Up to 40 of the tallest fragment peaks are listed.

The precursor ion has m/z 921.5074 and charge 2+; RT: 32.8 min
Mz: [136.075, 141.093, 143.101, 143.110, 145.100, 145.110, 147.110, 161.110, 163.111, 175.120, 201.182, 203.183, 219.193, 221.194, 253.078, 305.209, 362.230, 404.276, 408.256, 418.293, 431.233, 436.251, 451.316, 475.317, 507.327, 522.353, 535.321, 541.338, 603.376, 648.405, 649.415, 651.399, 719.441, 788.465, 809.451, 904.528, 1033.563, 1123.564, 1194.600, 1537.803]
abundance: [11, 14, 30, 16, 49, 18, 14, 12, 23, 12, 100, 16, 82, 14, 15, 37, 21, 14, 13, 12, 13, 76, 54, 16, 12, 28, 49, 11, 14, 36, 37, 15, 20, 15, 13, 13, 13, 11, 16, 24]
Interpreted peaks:
451.32  y1+ +K[iTRAQ8plex]
649.42  y3+ +PT
809.45  y4+ +C[Carbamidomethyl]
1123.56  y7+ +GQE
1194.60  y8+ +A
436.25  b1+ +[iTRAQ8plex]-M
535.32  b2+ +V
648.41  b3+ +L
719.44  b4+ +A
904.53  b6+ +GQ
1033.56  b7+ +E
408.26  a1+
507.33  a2+
305.21  tag ion
Best hit: [iTRAQ8plex]-MVLAGQEC[Carbamidomethyl]PTK[iTRAQ8plex] (0.99)
Molecular formula: C65[13C]14H136N20[15N]2O23S2; Theoretical neutral mass: 1841.0000 Da; Precursor mass error: +0.1 ppm; Bonds covered: 8 of 10; Source protein: Fructose-bisphosphate aldolase (C7M84_007122, A0A3R7MEN4); Protein positions: 264-274; Taxon: Penaeus vannamei; Peptide ends: one end was not made by the enzyme

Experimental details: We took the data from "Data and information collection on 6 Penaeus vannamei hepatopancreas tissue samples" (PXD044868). Species sampled: Penaeus vannamei. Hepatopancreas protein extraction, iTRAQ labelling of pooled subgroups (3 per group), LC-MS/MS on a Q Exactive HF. Recorded for this sample: material: hepatopancreas; treatment: white spot syndrome virus infection; time: 12 h post infection. The digest was prepared with trypsin. Data were collected on Q Exactive HF.